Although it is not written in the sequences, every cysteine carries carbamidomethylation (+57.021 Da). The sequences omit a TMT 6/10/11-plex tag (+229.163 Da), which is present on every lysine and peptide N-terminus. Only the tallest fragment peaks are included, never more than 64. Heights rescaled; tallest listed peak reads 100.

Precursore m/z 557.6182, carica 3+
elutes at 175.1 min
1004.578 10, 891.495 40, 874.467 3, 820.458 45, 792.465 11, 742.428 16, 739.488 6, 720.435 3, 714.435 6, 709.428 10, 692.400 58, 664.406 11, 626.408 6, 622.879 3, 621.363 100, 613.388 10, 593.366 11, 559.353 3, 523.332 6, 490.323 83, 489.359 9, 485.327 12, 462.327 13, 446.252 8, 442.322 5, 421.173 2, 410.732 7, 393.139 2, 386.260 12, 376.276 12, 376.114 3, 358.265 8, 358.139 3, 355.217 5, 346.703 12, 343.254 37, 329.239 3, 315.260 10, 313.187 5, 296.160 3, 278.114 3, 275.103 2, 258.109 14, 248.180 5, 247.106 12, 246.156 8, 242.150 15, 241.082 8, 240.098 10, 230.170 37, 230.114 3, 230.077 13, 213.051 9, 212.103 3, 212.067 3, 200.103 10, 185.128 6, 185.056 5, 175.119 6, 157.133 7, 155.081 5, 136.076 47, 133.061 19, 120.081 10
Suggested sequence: LFMAQALQEYNN
Estimated probability: 0.99
Alternative assignments: none
Modifications: only the fixed ones | Precursor error: -0.5 ppm | Intensity explained: 74% | Bonds covered: 9 of 11 | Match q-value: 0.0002 | Organism: Homo sapiens | Neutral mass: 1669.833 Da | Residues whose order the peaks leave open: Q8-Y10
Assigned peaks:
120.08 imm F
133.06 y(1)
136.08 imm Y
157.13 internal AL-CO
185.13 internal AL
200.10 internal AQ
230.08 y(2)-NH3
230.11 internal QE-CO
230.17 tag ion
240.10 internal QE-H2O
242.15 internal LQ
247.11 y(2)
258.11 internal QE
278.11 internal YN
313.19 internal QAL
315.26 a(1)
343.25 b(1)
393.14 y(3)-NH3
421.17 internal QEY
462.33 a(2)
490.32 b(2)
593.37 a(3)
621.36 b(3)
664.41 a(4)
692.40 b(4)
792.47 a(5)
820.46 b(5)
874.47 b(6)-NH3
891.50 b(6)
1004.58 b(7)

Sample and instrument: Sample source (organism): Homo sapiens. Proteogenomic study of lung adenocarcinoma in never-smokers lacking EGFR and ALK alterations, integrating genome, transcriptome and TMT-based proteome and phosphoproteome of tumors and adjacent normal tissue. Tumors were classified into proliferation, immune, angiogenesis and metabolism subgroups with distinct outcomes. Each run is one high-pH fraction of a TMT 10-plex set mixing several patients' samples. Sample conditions: material: lung tissue; clinical group: never-smoker lung adenocarcinoma without EGFR or ALK alteration; extract: tryptic peptides, high-pH reversed-phase fraction, global proteome; fraction: 21. Enzymatic digestion was performed using trypsin. Instrument used: Q Exactive. Fragmentation used: HCD.